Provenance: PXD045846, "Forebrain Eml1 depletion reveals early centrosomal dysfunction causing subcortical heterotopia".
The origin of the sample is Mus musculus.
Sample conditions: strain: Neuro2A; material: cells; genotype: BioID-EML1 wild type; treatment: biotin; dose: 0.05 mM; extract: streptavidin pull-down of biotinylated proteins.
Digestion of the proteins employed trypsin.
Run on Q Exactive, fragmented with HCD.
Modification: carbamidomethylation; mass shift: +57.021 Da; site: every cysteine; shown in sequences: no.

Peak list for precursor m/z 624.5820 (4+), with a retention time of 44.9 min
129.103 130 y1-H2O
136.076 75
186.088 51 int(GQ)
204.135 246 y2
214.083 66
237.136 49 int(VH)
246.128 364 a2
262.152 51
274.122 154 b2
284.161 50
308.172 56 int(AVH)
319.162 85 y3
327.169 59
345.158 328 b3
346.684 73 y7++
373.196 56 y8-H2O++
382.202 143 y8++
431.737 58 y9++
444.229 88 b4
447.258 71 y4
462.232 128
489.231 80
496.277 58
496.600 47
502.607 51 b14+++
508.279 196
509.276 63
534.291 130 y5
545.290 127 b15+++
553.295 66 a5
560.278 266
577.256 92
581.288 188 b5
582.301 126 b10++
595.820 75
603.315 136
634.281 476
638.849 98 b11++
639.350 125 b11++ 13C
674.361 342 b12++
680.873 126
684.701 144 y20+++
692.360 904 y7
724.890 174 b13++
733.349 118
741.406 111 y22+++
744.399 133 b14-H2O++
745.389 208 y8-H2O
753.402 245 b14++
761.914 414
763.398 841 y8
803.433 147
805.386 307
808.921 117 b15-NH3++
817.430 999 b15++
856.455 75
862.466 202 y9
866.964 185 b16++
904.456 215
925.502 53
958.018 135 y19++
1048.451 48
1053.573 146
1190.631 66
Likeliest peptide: CLAVHPDRITIATGQVAGTSKDGK
Estimated confidence: secure
PTMs: only the fixed ones
Elemental formula: C105H179N33O35S
Backbone bonds with an ion: 16 of 23
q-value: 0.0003
Species: Mus musculus
Residues whose order the peaks leave open: C1-L2, P6-T10, G18-T19, G23-K24